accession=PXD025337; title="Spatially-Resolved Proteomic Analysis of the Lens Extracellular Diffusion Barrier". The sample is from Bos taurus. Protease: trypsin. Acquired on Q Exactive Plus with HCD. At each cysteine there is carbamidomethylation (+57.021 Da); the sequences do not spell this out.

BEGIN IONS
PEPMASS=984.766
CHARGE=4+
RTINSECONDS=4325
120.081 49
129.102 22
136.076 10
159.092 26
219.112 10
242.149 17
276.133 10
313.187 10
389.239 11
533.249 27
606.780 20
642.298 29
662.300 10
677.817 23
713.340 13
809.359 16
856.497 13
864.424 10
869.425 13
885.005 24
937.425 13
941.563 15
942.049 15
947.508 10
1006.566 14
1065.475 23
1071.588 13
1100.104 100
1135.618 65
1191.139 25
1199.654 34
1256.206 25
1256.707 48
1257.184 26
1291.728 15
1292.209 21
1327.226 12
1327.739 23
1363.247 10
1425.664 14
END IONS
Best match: SSTKEEFQQFAAALQAGMEIGWLRPVIGPQYLLEK (very strong)
Mods: none; Molecular formula: C180H279N45O52S; Calculated mass: 3935.0291 Da; Bond coverage: 19 of 34; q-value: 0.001; From protein: Zeta-crystallin (CRYZ, O97764); Species: Bos taurus; Termini: one end was not made by the enzyme; Order taken from the database: S1-E5, M18-E19, W22-R24, P25-I27, G28-L32, L33-K35
Interpreted peaks: 120.08 is immonium F | 129.10 is y1-H2O | 136.08 is immonium Y | 159.09 is immonium W | 219.11 is internal FA | 242.15 is internal LQ | 276.13 is internal FQ | 313.19 is internal ALQ | 389.24 is y3 | 533.25 is b5 | 606.78 is b10++ | 642.30 is b11++ | 662.30 is b6 | 677.82 is b12++ | 713.34 is b13++ | 809.36 is b7 | 856.50 is y14++ | 869.43 is b16++ | 885.01 is y15++ | 937.43 is b8 | 941.56 is y16++ | 947.51 is y8 | 1065.48 is b9 | 1071.59 is y18++ | 1100.10 is y19++ | 1135.62 is y20++ | 1191.14 is y21-NH3++ | 1199.65 is y21++ | 1256.21 is y22++ | 1256.71 is y11 | 1291.73 is y23++ | 1327.23 is y24++ | 1425.66 is b13